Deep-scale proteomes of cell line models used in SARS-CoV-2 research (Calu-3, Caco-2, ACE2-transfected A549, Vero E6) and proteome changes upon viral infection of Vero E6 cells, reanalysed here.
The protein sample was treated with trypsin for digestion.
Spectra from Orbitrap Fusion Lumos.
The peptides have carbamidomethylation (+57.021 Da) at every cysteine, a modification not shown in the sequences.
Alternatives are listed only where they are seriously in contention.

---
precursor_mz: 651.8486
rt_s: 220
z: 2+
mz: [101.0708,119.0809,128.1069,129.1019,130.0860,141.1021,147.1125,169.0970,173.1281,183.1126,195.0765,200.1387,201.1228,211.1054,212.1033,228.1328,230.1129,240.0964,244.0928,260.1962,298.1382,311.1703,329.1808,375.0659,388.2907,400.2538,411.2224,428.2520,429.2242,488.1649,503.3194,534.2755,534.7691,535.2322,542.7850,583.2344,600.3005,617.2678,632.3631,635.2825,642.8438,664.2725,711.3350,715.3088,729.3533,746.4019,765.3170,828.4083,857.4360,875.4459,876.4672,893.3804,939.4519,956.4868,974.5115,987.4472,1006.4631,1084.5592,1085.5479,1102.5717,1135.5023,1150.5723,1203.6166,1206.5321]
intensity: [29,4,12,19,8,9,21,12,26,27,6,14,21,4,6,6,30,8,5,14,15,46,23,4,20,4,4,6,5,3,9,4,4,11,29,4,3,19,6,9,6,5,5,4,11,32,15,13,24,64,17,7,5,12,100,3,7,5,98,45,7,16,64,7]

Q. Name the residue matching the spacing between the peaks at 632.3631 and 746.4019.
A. They sit 114.0388 apart, and that matches asparagine (N) (residue mass 114.0429).

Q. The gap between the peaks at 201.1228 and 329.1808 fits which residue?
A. The spacing of 128.0580 matches glutamine (Q), whose residue mass is 128.0586.

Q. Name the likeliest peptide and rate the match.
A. VTQVENEDKLK - 0.99

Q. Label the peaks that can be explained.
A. 147.1125 y(1), 260.1962 y(2), 388.2907 y(3), 503.3194 y(4), 632.3631 y(5), 746.4019 y(6), 875.4459 y(7), 974.5115 y(8), 1102.5717 y(9), 1203.6166 y(10), 201.1228 b(2), 329.1808 b(3), 428.2520 b(4), 129.1019 y(1)-H2O, 130.0860 y(1)-NH3, 857.4360 y(7)-H2O, 429.2242 y(7)-H2O(2+), 1084.5592 y(9)-H2O, 1085.5479 y(9)-NH3, 542.7850 y(9)-H2O(2+), 183.1126 b(2)-H2O, 311.1703 b(3)-H2O, 411.2224 b(4)-NH3, 173.1281 a(2), 400.2538 a(4), 642.8438 p-H2O(2+), 200.1387 QV-CO internal, 212.1033 TQ-H2O internal, 228.1328 QV internal, 230.1129 TQ internal, 244.0928 EN internal, 488.1649 ENED internal, 101.0708 immonium Q

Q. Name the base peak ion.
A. For m/z 974.5115, the assignment is y(8): the last 8 residues (VENEDKLK), charge 1+.

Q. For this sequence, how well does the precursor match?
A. Using the theoretical m/z of 651.8486, one obtains an error of 0.0 ppm.

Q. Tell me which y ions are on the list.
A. y1, y2, y3, y4, y5, y6, y7, y8, y9 and y10.

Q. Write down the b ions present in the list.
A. b2, b3 and b4.